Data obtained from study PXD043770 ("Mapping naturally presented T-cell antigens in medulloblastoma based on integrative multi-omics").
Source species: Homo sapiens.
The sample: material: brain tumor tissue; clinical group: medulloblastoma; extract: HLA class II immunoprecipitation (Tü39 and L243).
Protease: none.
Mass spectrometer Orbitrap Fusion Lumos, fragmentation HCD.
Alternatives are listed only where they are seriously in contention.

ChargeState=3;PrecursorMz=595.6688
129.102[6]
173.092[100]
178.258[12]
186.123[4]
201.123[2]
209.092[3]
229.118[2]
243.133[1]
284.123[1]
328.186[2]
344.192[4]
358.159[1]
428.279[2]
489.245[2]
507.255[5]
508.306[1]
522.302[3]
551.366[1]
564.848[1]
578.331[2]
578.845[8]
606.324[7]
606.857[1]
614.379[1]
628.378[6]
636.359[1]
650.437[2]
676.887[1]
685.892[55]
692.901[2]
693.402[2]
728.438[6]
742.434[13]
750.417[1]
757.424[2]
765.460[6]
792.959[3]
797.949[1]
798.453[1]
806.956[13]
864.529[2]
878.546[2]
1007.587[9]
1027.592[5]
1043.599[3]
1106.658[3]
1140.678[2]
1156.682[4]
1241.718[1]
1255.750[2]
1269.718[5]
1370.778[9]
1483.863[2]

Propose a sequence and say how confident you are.
  TGGKYVPRAILVDLEPG: 0.99

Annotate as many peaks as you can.
173.092: y2 +PG
344.192: b4
507.255: b5 +Y
606.324: b6 +V
1043.599: b10
522.302: b10^2
1156.682: b11 +L
578.845: b11^2
1255.750: b12 +V
628.378: b12^2
1370.778: b13 +D
685.892: b13^2
1483.863: b14 +L
742.434: b14^2
806.956: b15^2 +E
284.123: y3-H2O
489.245: b5-H2O
676.887: b13-H2O^2
797.949: b15-H2O^2
578.331: a6
186.123: int. GK
201.123: int. DL-CO
229.118: int. DL
243.133: int. LE
328.186: int. LVD
358.159: int. DLE
551.366: int. PRAIL
650.437: int. PRAILV
798.453: b15-H2O^2 iso1